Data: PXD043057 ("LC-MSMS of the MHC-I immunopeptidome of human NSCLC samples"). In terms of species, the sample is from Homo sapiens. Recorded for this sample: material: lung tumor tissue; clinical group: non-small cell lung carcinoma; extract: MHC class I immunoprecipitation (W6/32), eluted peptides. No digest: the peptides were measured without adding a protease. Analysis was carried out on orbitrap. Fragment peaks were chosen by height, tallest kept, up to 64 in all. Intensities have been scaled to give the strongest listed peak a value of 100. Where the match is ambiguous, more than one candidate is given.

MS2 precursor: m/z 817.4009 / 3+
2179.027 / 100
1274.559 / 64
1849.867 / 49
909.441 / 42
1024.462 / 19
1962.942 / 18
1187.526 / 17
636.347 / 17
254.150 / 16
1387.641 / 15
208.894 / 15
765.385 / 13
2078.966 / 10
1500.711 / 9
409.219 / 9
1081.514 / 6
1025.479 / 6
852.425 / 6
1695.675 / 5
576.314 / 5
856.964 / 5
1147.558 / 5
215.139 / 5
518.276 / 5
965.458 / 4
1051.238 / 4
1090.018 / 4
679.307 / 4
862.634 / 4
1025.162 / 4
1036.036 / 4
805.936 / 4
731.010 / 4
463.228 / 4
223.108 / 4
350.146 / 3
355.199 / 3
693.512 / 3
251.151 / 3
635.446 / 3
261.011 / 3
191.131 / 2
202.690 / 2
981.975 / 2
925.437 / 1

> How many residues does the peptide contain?
Number of residues: 22.

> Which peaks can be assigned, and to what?
215.14: int. TI
251.15: int. HL
254.15: b3-H2O
350.15: int. PDH
355.20: b4-H2O
409.22: y3
463.23: int. LPDH
576.31: int. PDHLL
636.35: y5
765.39: y6
852.43: y7
909.44: y8
925.44: y16++
981.98: y17++
1024.46: y9
1081.51: y19-NH3++
1090.02: y19++
1187.53: y10
1274.56: y11
1387.64: y12
1500.71: y13
1849.87: y16
1962.94: y17
2179.03: y19

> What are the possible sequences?
  GTITDLPDHLLSYDGSENLSRF (0.99)

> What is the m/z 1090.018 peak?
The ion observed at m/z 1090.018 is y19++. It represents the last 19 residues (TDLPDHLLSYDGSENLSRF), charge 2+.

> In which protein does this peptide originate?
UBAP1-MVB12-associated (UMA)-domain containing protein 1 (UMAD1, C9J7I0), residues 102 to 123.

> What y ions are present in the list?
y3, y5, y6, y7, y8, y9, y10, y11, y12, y13, y16, y17 and y19.